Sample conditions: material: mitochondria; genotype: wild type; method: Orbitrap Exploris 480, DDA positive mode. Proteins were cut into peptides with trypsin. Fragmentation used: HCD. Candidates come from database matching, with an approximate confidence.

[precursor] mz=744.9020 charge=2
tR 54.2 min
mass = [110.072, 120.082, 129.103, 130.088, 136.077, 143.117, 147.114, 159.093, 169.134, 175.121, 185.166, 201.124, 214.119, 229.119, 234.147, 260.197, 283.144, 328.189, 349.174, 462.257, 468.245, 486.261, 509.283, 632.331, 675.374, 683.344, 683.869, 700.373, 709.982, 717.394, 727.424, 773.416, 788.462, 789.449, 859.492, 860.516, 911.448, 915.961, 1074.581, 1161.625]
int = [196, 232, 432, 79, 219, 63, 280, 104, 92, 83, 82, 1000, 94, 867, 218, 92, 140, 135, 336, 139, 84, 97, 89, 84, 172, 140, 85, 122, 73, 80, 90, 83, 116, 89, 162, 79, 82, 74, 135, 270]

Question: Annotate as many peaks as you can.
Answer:
147.11,y1 +K
234.15,y2 +S
349.17,y3 +N(+0.98)
462.26,y4 +L
675.37,y6 +NV
788.46,y7 +I
859.49,y8 +A
1074.58,y10 +NT
1161.63,y11 +S
229.12,b2 +DL
328.19,b3 +V
129.10,y1-H2O
130.09,y1-NH3
683.34,b7-H2O
911.45,b9-NH3
201.12,a2
214.12,internal NV

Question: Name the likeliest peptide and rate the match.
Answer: DLVSNTAINVLN(+0.98)SK (99%)

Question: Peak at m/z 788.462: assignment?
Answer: m/z 788.462 is y7: the last 7 residues (INVLNSK), charge 1+.

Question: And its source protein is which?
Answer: Dynamin-like GTPase MGM1, mitochondrial (MGM1, P32266), residues 652 to 665.